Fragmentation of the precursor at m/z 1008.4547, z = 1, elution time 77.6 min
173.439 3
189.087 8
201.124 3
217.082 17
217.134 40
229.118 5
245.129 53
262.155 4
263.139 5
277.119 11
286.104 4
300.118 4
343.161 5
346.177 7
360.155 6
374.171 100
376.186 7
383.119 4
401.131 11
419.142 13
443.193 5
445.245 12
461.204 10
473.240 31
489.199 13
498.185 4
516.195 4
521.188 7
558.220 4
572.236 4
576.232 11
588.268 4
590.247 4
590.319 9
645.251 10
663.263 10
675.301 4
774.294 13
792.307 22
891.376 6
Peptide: SESDPFEVV [99%]
Theoretical neutral mass: 1007.4448 Da | Mass error: +2.6 ppm | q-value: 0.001 | From protein: Nucleolar protein 8 (NOL8, Q76FK4) | Location: 329-337 | Taxon: Homo sapiens
Matched peaks: 189.087 is a2, 217.082 is b2, 300.118 is int. SDP, 360.155 is int. DPF, 374.171 is int. PFE, 376.186 is int. FEV, 401.131 is b4-H2O, 419.142 is b4, 473.240 is int. PFEV, 489.199 is int. DPFE, 498.185 is b5-H2O, 516.195 is b5, 590.319 is y5, 645.251 is b6-H2O, 663.263 is b6, 774.294 is b7-H2O, 792.307 is b7, 891.376 is b8

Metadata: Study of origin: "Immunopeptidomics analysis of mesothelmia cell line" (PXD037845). Source organism: Homo sapiens. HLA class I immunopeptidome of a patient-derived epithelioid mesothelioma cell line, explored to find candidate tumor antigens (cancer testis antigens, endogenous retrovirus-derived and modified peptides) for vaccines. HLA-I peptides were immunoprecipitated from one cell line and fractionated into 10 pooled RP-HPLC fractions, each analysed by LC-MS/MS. Proteolytic digestion was not part of the sample preparation. For these measurements the instrument was Orbitrap Fusion.